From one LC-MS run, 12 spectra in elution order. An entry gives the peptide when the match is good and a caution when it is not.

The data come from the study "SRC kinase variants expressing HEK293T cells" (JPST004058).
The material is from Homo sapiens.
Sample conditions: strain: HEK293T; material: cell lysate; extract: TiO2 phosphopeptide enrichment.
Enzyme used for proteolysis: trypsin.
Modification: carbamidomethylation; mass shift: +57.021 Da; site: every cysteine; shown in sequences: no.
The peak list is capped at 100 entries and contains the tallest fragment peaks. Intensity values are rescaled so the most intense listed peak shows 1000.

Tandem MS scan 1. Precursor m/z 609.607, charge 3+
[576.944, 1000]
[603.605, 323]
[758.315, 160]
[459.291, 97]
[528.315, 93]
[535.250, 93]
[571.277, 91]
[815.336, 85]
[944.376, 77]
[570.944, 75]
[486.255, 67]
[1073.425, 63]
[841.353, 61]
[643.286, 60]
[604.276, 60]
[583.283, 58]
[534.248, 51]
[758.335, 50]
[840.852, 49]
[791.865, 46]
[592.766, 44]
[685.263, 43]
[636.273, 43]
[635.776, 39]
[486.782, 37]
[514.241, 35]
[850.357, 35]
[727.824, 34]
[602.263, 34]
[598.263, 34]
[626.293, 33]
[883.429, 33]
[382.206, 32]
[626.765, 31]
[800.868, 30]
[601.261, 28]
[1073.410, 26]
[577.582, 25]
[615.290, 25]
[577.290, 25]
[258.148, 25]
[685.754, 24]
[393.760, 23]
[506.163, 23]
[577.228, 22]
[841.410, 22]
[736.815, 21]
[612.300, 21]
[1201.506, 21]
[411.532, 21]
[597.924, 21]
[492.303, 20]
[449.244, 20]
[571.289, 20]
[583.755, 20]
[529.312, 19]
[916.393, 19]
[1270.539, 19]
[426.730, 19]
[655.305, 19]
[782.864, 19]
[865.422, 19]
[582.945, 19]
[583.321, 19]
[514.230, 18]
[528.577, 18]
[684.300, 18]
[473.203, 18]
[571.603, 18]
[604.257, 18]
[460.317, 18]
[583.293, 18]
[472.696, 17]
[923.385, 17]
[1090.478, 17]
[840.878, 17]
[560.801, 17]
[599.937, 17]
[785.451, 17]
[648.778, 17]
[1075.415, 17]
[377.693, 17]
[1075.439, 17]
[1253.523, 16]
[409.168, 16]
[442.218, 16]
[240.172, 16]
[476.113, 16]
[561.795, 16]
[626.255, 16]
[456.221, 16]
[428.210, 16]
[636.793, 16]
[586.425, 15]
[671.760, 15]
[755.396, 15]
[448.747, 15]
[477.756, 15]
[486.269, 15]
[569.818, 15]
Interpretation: RPMEEDGEEKS(+79.97)PSKK
Probability: 99%
Close rivals: none found
Modified residues: phosphorylation on S11; Residues the ladder does not order: R1-E4, P12-K14
Peak identities: 377.693 y6^2; 442.218 y7^2; 459.291 y4; 472.696 b8^2; 486.255 y9-H3PO4^2; 514.241 b4; 528.315 y5-H3PO4; 535.250 y9^2; 576.944 p-H3PO4^3; 583.755 y10-H2O^2; 592.766 y10^2; 601.261 b10^2; 603.605 p-H2O^3; 615.290 a5; 626.255 b5-NH3; 626.293 y5; 635.776 b11-H3PO4^2; 636.273 b11-H3PO4^2 isotope; 643.286 b5; 648.778 y11-NH3^2; 684.300 b12-H3PO4^2; 727.824 b13-H3PO4^2; 758.315 b6; 785.451 y7-H3PO4; 791.865 b14-H3PO4^2; 815.336 b7; 840.852 b14^2; 841.353 b14^2 isotope; 865.422 y7-H2O; 883.429 y7; 944.376 b8; 1073.425 b9; 1201.506 b10; 1270.539 b11-H3PO4

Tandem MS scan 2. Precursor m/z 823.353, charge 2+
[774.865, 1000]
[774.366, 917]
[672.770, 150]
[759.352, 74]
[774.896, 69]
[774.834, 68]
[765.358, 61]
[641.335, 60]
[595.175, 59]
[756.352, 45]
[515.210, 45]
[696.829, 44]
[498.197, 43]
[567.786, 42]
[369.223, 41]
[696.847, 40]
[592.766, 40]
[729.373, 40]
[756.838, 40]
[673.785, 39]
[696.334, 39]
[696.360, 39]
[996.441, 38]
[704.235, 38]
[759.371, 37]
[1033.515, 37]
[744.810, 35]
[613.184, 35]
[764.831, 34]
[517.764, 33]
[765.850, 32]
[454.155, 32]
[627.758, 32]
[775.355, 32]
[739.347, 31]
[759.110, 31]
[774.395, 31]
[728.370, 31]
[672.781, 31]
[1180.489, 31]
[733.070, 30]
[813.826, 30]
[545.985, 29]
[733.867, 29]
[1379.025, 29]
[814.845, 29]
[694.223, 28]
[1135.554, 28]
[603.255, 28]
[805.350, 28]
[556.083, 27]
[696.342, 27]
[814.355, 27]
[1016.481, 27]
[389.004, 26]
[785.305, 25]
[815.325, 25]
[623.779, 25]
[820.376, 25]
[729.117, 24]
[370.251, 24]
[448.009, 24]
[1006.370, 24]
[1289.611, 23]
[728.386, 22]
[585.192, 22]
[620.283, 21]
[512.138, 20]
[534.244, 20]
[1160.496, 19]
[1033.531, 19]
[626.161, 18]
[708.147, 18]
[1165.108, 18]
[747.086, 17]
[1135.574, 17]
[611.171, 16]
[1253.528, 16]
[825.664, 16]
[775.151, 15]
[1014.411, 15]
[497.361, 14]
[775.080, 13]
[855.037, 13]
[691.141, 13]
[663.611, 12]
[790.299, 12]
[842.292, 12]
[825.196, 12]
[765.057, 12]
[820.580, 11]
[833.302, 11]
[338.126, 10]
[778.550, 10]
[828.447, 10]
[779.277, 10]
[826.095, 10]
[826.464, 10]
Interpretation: S(+79.97)SQETPAHSSGQPPR
Probability: 75%
Close rivals: SS(+79.97)QETPAHSSGQPPR 15%
Peak identities (top candidate): 369.223 y3; 512.138 b4; 515.210 b5-H3PO4; 567.786 y11^2; 585.192 a5; 595.175 b5-H2O; 613.184 b5; 641.335 y6; 696.334 y13^2; 728.370 y7; 774.366 p-H3PO4^2; 774.865 p-H3PO4^2 isotope; 1016.481 y10-NH3; 1033.515 y10

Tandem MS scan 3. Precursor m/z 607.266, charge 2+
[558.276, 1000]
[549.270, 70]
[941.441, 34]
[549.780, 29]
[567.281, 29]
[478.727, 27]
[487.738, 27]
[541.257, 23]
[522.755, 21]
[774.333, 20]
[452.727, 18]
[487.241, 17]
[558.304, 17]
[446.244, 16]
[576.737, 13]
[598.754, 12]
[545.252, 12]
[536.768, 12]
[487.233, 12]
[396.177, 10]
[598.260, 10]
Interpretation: AAS(+79.97)LTEDRDR
Probability: 99%
Close rivals: none found
Modified residues: phosphorylation on S3; Residues the ladder does not order: A1-S3, L4-D7, R8-R10
Peak identities: 446.244 y3; 452.727 y7^2; 487.241 y8-H3PO4^2; 522.755 y9-H3PO4^2; 558.276 p-H3PO4^2; 598.260 p-H2O^2; 598.754 p-NH3^2; 774.333 y6-NH3; 941.441 b9-H3PO4

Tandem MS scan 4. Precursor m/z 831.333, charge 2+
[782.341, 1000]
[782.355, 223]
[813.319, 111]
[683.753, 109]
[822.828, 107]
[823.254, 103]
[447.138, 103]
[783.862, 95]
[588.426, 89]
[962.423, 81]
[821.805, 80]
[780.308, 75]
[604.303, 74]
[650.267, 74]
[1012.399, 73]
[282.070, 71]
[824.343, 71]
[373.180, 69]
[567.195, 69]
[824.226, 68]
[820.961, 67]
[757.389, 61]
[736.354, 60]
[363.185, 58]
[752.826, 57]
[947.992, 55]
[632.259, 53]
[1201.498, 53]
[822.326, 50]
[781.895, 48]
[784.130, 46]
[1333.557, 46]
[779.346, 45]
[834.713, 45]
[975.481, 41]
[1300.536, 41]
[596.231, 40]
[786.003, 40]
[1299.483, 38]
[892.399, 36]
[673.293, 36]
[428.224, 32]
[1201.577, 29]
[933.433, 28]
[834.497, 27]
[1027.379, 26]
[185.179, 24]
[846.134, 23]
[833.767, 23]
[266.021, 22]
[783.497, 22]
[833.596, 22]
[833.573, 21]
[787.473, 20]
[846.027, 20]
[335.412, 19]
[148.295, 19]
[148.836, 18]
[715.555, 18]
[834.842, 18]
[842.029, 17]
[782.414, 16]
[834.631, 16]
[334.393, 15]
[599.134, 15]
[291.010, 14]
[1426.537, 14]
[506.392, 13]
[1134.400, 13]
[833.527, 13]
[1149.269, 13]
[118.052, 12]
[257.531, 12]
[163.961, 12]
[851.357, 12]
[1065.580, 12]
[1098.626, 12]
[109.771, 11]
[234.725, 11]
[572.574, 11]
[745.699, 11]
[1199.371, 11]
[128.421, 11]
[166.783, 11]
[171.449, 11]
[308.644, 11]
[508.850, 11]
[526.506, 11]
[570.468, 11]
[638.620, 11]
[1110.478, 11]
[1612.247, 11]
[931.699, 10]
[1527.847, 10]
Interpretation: SERTES(+79.97)LEGDDESK
Probability: 55%
Close rivals: SERT(+79.97)ESLEGDDESK 20%; S(+79.97)ERTESLEGDDESK 15%
Peak identities (top candidate): 363.185 y3; 373.180 b3; 447.138 internal-DDES; 632.259 y6-H2O; 650.267 y6; 782.341 p-H3PO4^2; 822.326 p-H2O^2; 822.828 p-NH3^2; 892.399 y8; 1012.399 b8; 1201.498 b11-H3PO4; 1299.483 b11

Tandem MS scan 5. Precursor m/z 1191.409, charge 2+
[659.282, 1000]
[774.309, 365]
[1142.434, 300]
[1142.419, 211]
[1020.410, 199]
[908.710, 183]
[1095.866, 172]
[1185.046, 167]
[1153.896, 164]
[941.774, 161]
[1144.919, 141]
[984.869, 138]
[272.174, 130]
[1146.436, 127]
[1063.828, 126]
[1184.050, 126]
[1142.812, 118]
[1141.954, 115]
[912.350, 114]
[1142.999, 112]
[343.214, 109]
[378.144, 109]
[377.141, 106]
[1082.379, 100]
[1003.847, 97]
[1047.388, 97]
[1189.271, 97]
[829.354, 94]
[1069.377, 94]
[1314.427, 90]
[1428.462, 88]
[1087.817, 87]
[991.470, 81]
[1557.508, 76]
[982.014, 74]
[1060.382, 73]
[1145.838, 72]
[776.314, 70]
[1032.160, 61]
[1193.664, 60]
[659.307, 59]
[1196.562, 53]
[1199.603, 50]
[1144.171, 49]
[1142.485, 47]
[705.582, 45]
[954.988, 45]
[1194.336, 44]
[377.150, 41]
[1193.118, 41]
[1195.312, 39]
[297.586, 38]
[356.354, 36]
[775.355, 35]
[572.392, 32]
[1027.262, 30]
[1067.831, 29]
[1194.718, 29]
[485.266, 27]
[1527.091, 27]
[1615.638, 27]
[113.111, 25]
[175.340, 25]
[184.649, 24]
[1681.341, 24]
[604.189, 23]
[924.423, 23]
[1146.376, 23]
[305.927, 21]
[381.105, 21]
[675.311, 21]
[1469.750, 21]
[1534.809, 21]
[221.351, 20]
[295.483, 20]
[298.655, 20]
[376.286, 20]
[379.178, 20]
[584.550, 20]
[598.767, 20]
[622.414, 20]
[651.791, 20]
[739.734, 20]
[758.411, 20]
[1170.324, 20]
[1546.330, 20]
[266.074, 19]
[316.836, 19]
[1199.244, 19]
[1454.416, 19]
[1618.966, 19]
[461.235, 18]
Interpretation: RVSADS(+79.97)EEDS(+79.97)DEQDPGQWDG
Probability: 80%
Close rivals: RVS(+79.97)ADSEEDS(+79.97)DEQDPGQWDG 20%
Peak identities (top candidate): 343.214 b3; 659.282 y6; 774.309 y7; 1047.388 b18-H3PO4^2; 1069.377 b9; 1142.419 p-H3PO4^2; 1146.436 y10; 1153.896 b19^2; 1428.462 y12; 1557.508 y13

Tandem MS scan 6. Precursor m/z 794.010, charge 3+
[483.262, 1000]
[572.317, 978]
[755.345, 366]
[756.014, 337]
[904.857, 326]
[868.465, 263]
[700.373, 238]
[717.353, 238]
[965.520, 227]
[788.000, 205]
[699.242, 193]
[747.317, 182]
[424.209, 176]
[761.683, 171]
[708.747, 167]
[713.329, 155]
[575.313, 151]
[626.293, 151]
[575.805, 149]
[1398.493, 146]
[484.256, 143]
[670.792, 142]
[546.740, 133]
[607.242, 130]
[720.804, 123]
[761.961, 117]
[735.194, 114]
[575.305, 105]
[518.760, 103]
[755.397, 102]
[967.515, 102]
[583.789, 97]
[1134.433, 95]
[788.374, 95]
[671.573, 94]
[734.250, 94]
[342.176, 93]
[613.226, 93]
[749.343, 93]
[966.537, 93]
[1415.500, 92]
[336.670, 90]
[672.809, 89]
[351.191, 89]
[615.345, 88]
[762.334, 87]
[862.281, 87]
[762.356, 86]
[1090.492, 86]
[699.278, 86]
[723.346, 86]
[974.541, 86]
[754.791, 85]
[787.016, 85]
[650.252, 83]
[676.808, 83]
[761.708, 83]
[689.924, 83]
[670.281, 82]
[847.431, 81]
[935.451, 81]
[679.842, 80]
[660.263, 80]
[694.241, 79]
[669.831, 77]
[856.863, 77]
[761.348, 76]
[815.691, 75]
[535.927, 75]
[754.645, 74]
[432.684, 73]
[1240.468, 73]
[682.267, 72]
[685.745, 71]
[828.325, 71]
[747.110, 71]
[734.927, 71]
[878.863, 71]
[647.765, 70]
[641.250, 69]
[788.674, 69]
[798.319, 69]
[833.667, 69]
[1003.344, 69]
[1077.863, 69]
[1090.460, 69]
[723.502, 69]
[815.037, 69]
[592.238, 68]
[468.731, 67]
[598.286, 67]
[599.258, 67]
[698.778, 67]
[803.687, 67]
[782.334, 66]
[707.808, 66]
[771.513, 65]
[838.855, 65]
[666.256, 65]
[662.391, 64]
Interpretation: EHYPVSS(+79.97)PSS(+79.97)PSPPAQPGGVSR
Probability: 50%
Close rivals: EHYPVSS(+79.97)PS(+79.97)SPSPPAQPGGVSR 15%; EHYPVSSPS(+79.97)S(+79.97)PSPPAQPGGVSR 15%
Peak identities (top candidate): 342.176 y7-NH3^2; 483.262 y10^2; 572.317 y6; 575.305 y12^2; 575.805 y12^2 isotope; 626.293 b5; 699.242 b12-H2O^2; 700.373 y7; 713.329 b6; 761.348 p-H3PO4^3; 761.683 p-H3PO4^3 isotope; 788.000 p-H2O^3; 868.465 y9; 904.857 b16^2; 965.520 y10; 1415.500 b12

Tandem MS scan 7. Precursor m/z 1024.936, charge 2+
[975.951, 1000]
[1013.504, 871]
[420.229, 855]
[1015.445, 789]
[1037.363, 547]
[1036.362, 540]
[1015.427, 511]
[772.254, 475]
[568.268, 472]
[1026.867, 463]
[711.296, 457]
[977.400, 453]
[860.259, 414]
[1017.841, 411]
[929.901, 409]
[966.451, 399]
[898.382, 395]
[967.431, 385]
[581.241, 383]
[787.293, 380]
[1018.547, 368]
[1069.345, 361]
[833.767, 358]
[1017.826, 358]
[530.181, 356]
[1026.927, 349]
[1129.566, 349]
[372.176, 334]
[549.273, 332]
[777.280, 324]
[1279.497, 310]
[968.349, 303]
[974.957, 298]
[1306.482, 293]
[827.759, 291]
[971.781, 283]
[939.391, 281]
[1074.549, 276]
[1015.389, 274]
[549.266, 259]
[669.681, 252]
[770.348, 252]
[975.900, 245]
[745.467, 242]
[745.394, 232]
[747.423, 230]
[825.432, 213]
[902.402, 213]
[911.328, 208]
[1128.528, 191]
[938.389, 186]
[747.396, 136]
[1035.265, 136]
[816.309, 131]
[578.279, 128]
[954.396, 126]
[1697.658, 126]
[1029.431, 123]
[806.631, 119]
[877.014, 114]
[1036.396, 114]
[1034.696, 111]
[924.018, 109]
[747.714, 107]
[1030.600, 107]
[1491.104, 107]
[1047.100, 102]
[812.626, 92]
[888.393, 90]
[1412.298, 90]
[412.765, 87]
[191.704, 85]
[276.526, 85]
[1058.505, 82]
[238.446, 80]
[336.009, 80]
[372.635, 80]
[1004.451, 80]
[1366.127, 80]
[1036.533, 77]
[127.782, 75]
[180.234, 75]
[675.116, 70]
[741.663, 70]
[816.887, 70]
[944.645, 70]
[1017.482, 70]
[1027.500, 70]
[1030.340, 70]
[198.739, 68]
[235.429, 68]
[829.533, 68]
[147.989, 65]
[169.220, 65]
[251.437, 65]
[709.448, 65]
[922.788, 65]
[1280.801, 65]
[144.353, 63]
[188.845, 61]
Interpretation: HITS(+79.97)EADSDPGNPVELCK
Probability: 35%
Close rivals: HITSEADS(+79.97)DPGNPVELCK 35%; HIT(+79.97)SEADSDPGNPVELCK 20%
Peak identities (top candidate): 420.229 y3; 549.273 y4; 745.394 y6; 938.389 b9-H3PO4; 975.951 p-H3PO4^2; 1013.504 y9; 1036.362 b9; 1037.363 b9 isotope; 1128.528 y10; 1697.658 y15

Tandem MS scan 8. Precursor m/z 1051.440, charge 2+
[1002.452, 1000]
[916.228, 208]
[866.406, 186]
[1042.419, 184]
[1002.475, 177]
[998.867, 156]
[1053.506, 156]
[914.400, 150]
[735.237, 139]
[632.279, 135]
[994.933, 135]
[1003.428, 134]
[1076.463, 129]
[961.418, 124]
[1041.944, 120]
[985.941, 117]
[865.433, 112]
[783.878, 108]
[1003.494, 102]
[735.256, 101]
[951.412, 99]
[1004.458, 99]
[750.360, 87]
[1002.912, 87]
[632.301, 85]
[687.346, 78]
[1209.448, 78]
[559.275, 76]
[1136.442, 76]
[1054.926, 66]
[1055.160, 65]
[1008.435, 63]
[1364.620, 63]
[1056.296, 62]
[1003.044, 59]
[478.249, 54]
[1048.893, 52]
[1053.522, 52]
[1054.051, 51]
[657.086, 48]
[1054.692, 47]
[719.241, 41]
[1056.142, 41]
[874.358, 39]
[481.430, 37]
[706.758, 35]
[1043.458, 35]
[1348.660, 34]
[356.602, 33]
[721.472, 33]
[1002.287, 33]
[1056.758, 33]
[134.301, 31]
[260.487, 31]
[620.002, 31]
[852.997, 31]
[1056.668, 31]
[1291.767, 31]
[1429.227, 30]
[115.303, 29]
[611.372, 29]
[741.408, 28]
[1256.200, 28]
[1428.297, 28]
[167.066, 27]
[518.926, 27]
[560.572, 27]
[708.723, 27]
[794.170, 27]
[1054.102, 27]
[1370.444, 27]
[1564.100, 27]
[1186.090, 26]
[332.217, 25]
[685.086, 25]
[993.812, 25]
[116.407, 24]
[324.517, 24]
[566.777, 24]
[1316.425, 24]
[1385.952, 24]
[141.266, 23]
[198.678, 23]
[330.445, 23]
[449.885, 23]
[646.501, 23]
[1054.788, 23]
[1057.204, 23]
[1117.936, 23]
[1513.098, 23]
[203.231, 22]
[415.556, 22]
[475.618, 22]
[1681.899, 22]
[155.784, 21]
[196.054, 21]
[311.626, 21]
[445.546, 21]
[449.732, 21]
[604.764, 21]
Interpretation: NCPS(+79.97)PVLIDCPHPNCNK
Probability: 90%
Close rivals: none found
Modified residues: phosphorylation on S4; Residues the ladder does not order: N1-C2, P3-V6, P11-H12, P13-K17
Peak identities: 632.279 y5; 687.346 internal-PS(+79.97)PVLI; 735.256 b6; 750.360 b7-H3PO4; 866.406 y7; 914.400 y15^2; 961.418 b8; 1002.452 p-H3PO4^2; 1042.419 p-H2O^2; 1076.463 b9

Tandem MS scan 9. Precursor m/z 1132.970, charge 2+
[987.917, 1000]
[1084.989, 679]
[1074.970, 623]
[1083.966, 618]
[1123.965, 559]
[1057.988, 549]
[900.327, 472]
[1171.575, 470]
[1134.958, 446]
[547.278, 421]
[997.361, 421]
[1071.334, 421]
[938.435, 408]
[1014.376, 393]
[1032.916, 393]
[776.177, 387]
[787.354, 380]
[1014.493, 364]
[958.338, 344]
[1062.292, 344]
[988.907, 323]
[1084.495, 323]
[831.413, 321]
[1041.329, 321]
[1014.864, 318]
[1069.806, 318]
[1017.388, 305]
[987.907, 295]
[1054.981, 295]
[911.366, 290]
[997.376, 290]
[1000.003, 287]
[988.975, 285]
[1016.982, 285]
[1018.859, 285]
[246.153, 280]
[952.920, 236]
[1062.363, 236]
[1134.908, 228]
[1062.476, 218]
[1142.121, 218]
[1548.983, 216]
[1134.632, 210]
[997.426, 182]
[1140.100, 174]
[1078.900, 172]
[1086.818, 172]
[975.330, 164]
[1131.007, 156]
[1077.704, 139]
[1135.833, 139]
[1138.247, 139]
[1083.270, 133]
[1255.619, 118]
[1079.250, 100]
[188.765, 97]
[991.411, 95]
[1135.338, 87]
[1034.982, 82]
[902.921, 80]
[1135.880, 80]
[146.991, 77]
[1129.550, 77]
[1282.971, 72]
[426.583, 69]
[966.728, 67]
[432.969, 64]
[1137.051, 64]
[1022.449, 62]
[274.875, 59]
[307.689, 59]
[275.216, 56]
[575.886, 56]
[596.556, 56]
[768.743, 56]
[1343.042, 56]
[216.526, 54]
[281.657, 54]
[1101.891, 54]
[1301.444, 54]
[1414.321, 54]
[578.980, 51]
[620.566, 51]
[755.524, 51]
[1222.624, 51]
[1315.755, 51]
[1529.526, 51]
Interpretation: SLGGES(+79.97)SGGTT(+79.97)PVGSFHTEAAR
Probability: 20%
Close rivals: SLGGES(+79.97)S(+79.97)GGTTPVGSFHTEAAR 15%; S(+79.97)LGGESSGGTT(+79.97)PVGSFHTEAAR 10%; SLGGESS(+79.97)GGTT(+79.97)PVGSFHTEAAR 10%
Peak identities (top candidate): 246.153 y2; 547.278 y5; 831.413 y7; 911.366 y17^2; 1032.916 y20^2; 1083.966 p-H3PO4^2; 1123.965 p-H2O^2; 1171.575 y11

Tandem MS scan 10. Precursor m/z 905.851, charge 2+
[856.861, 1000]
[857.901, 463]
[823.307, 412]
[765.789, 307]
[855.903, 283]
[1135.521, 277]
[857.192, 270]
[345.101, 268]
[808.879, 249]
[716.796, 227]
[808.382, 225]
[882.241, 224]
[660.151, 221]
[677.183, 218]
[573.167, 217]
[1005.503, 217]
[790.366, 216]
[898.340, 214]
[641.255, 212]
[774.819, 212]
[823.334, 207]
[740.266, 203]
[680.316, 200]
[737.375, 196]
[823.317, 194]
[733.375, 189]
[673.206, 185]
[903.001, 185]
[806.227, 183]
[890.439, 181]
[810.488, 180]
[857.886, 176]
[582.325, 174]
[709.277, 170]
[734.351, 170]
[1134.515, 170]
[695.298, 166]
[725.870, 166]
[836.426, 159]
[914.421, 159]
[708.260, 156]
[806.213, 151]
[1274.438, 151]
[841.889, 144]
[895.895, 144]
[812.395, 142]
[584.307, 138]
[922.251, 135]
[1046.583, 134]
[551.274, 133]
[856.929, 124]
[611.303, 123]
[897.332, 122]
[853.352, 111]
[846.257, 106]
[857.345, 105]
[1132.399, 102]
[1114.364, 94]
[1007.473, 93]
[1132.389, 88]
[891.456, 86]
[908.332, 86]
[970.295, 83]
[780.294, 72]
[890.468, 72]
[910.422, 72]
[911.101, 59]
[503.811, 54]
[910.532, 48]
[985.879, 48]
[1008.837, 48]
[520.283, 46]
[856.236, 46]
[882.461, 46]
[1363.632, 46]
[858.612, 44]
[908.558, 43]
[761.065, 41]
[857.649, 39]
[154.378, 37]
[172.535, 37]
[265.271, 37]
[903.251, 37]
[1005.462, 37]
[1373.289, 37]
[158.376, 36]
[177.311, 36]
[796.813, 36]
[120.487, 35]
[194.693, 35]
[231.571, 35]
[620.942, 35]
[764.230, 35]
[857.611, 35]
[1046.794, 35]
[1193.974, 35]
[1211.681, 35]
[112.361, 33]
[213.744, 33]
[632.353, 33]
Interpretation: VRKS(+79.97)EPLDES(+79.97)DNDF
Probability: 99%
Close rivals: none found
Modified residues: phosphorylation on S4 and phosphorylation on S10; Residues the ladder does not order: V1-S4, P6-L7, S10-N12
Peak identities: 345.101 internal-DND; 551.274 b4; 582.325 b5-H3PO4; 660.151 y5-NH3; 677.183 y5; 680.316 b5; 708.260 y6-H3PO4; 716.796 b12-H3PO4^2; 765.789 b12^2; 806.227 y6; 823.307 b13^2; 856.861 p-H3PO4^2; 890.439 b7; 897.332 p-NH3^2; 903.251 y7-H2O; 1005.462 b8; 1114.364 y9-NH3; 1134.515 b9

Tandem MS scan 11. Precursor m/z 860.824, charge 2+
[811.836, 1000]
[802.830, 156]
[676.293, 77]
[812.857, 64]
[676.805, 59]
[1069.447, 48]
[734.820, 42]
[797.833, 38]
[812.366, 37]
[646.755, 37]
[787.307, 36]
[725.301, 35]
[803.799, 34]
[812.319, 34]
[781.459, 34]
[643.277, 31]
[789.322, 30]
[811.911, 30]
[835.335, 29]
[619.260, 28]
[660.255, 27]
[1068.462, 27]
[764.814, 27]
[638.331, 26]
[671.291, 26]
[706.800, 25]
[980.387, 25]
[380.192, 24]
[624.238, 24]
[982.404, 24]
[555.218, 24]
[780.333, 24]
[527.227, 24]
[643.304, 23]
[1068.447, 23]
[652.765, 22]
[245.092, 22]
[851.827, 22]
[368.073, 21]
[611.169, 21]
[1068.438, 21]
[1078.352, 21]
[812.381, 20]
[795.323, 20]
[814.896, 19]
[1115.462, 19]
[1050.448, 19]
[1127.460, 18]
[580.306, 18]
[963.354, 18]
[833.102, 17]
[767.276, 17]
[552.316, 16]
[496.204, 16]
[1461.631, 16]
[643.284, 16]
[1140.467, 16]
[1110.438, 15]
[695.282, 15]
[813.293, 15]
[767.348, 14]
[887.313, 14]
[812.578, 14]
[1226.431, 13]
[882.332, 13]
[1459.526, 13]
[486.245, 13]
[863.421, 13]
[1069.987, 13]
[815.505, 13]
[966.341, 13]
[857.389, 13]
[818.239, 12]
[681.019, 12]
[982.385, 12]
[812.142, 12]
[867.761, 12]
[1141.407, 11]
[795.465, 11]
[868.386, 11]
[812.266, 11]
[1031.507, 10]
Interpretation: S(+79.97)SDPWSNSHFPHEN
Probability: 65%
Close rivals: SS(+79.97)DPWSNSHFPHEN 20%
Peak identities (top candidate): 496.204 y4; 555.218 b5-H3PO4; 619.260 y10-NH3^2; 643.284 y5; 676.293 y11^2; 725.301 y12-NH3^2; 780.333 y6; 811.836 p-H3PO4^2; 851.827 p-H2O^2; 980.387 b9-H3PO4; 1050.448 y9-H2O; 1068.447 y9; 1078.352 b9; 1127.460 b10-H3PO4; 1459.526 b12

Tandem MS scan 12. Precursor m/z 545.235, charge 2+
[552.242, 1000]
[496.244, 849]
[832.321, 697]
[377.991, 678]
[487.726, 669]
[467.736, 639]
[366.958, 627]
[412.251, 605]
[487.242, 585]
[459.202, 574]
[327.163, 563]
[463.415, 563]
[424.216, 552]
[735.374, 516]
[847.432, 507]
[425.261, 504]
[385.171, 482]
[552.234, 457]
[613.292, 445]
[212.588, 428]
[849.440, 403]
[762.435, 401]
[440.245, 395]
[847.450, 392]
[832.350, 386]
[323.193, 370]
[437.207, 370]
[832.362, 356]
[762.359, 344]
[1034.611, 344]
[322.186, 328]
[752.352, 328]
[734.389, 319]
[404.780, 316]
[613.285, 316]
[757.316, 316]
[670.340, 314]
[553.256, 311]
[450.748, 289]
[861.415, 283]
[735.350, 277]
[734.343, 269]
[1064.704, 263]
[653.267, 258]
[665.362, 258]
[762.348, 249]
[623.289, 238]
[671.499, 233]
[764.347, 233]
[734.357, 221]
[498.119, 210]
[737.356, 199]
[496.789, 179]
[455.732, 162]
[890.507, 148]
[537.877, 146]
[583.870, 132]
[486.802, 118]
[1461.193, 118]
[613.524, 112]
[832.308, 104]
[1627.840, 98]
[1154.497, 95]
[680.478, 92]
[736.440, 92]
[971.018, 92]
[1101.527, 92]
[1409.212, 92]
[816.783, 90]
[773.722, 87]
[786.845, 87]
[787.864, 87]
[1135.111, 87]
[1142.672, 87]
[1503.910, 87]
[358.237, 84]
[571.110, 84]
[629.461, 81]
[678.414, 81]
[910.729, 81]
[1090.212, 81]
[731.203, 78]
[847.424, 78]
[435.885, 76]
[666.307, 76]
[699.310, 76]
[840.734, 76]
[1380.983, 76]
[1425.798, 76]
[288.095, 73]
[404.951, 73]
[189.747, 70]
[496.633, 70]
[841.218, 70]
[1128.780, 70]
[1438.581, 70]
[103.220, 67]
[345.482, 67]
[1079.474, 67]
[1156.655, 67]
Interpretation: GSLS(+79.97)LDDFR
Probability: 98%
Close rivals: none found
Modified residues: phosphorylation on S4; Residues the ladder does not order: G1-L3, S4-L5, F8-R9
Peak identities: 322.186 y2; 327.163 b4-H3PO4; 424.216 y7-H3PO4^2; 437.207 y3; 440.245 b5-H3PO4; 467.736 y8-H3PO4^2; 496.244 p-H3PO4^2; 552.242 y4; 653.267 b6; 734.343 y6-H3PO4; 832.321 y6; 847.432 y7-H3PO4